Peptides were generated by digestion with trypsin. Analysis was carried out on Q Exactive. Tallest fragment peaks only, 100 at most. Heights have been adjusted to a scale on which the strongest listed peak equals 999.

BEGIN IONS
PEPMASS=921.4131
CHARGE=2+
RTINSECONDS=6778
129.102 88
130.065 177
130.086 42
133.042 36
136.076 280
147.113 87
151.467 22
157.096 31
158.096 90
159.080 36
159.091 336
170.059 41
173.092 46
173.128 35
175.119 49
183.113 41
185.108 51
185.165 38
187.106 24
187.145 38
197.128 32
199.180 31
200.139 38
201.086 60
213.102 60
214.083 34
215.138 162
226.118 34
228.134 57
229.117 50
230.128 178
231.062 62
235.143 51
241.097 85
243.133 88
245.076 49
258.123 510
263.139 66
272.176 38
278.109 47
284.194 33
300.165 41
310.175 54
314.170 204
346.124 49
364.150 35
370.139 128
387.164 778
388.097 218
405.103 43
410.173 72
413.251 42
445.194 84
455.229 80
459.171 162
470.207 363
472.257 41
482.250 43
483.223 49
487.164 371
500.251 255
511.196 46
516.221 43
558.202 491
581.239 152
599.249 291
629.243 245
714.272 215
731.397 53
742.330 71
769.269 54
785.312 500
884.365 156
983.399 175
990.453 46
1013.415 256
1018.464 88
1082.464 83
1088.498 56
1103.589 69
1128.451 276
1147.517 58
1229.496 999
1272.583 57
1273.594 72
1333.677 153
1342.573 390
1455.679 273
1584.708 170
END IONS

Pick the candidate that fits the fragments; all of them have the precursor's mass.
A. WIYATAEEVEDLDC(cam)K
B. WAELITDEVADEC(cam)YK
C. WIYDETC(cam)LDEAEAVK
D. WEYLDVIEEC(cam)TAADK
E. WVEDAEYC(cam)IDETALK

Option B.

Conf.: firm
Fragment assignments: 129.102 y1-H2O; 130.086 y1-NH3; 133.042 immonium C(cam); 136.076 immonium Y; 147.113 y1; 159.091 immonium W; 173.092 internal AE-CO; 187.145 internal IT-CO; 197.128 internal IT-H2O; 201.086 internal AE; 215.138 internal IT; 229.117 internal EV; 230.128 a2; 243.133 internal EL; 245.076 internal DE; 258.123 b2; 310.175 y2; 314.170 internal AEL; 346.124 internal TDE; 387.164 b3; 445.194 internal TDEV; 470.207 y3; 472.257 a4; 500.251 b4; 581.239 y4-H2O; 599.249 y4; 714.272 y5; 785.312 y6; 884.365 y7; 1013.415 y8; 1128.451 y9; 1229.496 y10; 1342.573 y11; 1455.679 y12; 1584.708 y13